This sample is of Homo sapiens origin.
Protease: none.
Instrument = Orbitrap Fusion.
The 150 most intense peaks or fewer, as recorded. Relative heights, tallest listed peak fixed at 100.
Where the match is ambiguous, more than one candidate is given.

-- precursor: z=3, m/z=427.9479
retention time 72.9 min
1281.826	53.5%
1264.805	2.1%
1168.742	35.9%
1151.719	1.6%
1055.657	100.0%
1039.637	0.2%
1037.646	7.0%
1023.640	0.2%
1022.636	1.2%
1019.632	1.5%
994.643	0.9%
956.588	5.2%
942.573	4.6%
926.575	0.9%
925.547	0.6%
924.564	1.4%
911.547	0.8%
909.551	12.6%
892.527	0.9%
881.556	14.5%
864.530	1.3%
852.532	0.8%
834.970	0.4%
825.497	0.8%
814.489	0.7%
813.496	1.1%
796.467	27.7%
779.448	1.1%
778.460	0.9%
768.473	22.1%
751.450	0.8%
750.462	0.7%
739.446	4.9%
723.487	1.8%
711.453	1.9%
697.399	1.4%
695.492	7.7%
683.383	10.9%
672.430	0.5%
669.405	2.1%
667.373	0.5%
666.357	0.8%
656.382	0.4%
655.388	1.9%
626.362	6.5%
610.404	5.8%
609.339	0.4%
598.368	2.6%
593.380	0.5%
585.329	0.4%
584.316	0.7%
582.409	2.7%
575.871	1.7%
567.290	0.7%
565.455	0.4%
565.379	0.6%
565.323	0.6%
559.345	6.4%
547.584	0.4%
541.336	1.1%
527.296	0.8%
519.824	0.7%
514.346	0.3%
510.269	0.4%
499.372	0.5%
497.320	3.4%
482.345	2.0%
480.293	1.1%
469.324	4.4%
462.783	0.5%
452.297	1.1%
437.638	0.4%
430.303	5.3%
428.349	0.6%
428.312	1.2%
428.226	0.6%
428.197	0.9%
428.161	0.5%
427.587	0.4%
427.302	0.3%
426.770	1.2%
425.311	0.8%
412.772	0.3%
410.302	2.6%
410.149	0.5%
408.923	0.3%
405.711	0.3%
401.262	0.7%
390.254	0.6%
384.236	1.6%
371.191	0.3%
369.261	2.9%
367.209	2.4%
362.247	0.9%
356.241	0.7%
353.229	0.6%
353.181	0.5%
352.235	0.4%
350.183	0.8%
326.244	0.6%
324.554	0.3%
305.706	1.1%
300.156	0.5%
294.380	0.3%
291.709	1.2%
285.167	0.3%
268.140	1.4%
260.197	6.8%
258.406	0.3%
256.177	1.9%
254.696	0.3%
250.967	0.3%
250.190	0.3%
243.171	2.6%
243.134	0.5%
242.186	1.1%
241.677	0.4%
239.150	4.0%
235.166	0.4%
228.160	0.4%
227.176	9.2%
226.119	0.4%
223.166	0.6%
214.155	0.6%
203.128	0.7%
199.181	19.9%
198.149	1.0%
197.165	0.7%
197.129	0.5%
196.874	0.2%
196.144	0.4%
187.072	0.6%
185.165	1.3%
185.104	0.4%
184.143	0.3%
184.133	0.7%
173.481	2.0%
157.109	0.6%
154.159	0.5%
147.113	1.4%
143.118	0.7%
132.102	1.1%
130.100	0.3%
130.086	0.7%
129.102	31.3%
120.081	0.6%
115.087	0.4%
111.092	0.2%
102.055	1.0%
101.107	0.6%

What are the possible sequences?
LLVRQIEGLKL (0.99)

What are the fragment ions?
y1	132.102
y2	260.197
y4	430.303
y5	559.345
y6	672.430
y8	956.588
y9	1055.657
y10	1168.742
y10^3	390.254
b2	227.176
b3	326.244
b4	482.345
b4^2	241.677
b5	610.404
b5^2	305.706
b6	723.487
b6^2	362.247
b7	852.532
b8	909.551
b9	1022.636
b10^2	575.871
y2-H2O	242.186
y2-NH3	243.171
y5-H2O	541.336
y9-H2O	1037.646
y9-NH3^2	519.824
y10-NH3	1151.719
b5-NH3	593.380
b8-NH3	892.527
a2	199.181
a5	582.409
a6	695.492
a8	881.556
a9	994.643
precursor	1281.826
internal EG	187.072
internal IE	243.134
internal VR	256.177
internal RQ	285.167
internal IEG	300.156
internal QIE-H2O	353.181
internal LVR	369.261
internal QIE	371.191
internal VRQ	384.236
internal LVRQ	497.320
internal RQIE	527.296
K immonium	101.107
E immonium	102.055
b9 isotope	1023.640